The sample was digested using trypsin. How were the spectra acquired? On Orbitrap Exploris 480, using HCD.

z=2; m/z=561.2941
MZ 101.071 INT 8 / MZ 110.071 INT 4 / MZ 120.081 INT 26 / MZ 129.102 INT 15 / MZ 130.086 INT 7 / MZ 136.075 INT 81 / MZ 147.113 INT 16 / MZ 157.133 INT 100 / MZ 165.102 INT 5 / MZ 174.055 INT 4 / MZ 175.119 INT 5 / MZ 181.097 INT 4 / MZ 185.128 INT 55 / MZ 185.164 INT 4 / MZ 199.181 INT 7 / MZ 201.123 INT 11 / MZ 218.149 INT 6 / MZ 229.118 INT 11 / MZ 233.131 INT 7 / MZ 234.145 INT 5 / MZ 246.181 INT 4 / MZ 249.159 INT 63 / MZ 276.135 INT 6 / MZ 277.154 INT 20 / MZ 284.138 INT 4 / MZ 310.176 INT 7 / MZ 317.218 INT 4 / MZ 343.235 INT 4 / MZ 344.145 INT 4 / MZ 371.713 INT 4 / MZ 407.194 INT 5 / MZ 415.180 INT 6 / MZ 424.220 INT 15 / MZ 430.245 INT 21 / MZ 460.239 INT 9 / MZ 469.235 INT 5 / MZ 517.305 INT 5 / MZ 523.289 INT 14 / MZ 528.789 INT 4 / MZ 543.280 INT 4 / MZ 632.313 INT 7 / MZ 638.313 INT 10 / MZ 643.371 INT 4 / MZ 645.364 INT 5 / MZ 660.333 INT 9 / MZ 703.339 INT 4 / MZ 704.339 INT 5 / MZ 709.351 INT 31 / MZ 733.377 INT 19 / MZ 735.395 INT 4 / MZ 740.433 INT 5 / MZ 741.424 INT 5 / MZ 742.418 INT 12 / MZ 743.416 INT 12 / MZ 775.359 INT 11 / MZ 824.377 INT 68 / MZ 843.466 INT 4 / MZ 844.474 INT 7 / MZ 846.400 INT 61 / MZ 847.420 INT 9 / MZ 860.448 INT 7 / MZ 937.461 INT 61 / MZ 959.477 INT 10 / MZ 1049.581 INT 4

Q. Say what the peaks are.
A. 147.11: y1 +K, 310.18: y2 +Y, 424.22: y3 +N, 523.29: y4 +V, 638.31: y5 +D, 709.35: y6 +A, 824.38: y7 +D, 937.46: y8 +L, 469.24: y8++, 185.13: b2 +AL, 129.10: y1-H2O, 130.09: y1-NH3, 407.19: y3-NH3, 157.13: a2, 201.12: internal LD-CO, 229.12: internal LD, 415.18: internal LDAD, 136.08: Imm-Y

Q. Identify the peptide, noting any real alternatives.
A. ALLDADVNYK, very high
Likely co-fragmented peptide: YLADTEPWK [z=2] - 277.15: b2, 430.25: y3, 660.33: y5, 775.36: y6, 846.40: y7, 959.48: y8